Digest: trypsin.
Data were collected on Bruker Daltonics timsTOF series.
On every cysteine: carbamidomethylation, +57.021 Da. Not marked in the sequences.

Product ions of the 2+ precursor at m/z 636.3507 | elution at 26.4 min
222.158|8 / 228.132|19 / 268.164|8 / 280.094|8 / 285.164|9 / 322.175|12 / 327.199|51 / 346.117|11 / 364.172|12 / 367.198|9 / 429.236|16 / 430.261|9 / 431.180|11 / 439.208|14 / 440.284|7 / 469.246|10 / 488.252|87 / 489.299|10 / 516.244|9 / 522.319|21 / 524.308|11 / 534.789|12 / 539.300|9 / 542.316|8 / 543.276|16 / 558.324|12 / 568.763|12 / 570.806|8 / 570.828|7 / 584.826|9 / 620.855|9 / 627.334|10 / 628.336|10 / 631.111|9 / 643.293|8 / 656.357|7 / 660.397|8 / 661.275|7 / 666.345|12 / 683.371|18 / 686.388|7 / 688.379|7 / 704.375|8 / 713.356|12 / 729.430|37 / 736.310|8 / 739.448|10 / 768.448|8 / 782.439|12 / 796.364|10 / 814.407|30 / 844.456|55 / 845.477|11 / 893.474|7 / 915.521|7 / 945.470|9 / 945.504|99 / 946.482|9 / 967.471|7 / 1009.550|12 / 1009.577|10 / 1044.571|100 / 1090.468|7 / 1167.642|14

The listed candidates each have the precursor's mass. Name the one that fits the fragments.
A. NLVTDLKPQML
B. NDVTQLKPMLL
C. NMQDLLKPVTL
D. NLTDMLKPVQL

NLVTDLKPQML, choice A. Compare the matched b and y ions: 10 for A, 1 for B, 1 for C and 3 for D.

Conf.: 0.99
Labelled peaks:
228.132: b2
327.199: b3
429.236: internal-LVTD
488.252: y4
543.276: b5
570.806: b10 2+
656.357: b6
729.430: y6
844.456: y7
945.504: y8
1044.571: y9